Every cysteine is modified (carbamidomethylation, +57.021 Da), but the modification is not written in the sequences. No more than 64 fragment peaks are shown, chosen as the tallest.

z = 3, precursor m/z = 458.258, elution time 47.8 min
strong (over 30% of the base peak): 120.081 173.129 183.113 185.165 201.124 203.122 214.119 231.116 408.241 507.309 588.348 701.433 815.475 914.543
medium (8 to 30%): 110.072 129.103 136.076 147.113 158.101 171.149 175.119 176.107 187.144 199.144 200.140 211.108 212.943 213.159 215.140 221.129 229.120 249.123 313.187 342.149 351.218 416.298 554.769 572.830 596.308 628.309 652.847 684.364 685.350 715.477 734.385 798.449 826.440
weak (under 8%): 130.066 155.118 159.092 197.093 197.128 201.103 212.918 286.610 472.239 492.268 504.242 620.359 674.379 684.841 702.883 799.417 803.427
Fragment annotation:
y1 175.119
y3 416.298
y5 588.348
y6 701.433
y6++ 351.218
y7 815.475
y7++ 408.241
y8 914.543
y9++ 507.309
y10++ 572.830
b2 229.120
y3-NH3++ 200.140
y7-NH3 798.449
b2-H2O 211.108
b3-H2O 342.149
a2 201.124
internal-VVN 313.187
Proposed peptide: EVMVVNIGDKLR
Confidence: confident, 99%
Modifications: none
Molecular formula: C59H105N17O18S
Calculated monoisotopic mass: 1371.7544 Da
Explained intensity: 39%
Bond coverage: 8 of 11
From protein: ATP synthase subunit gamma (atp5f1c, A0A8M1P526)
Position in protein: 122-133
Organism: Danio rerio
Measured neutral mass: 1371.752 Da

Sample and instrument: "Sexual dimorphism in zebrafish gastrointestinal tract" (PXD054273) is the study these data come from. Sampled organism(s): Danio rerio. Sample details: material: gastrointestinal tract. Protein digestion was performed with trypsin. Spectra from Q Exactive HF, fragmentation method HCD.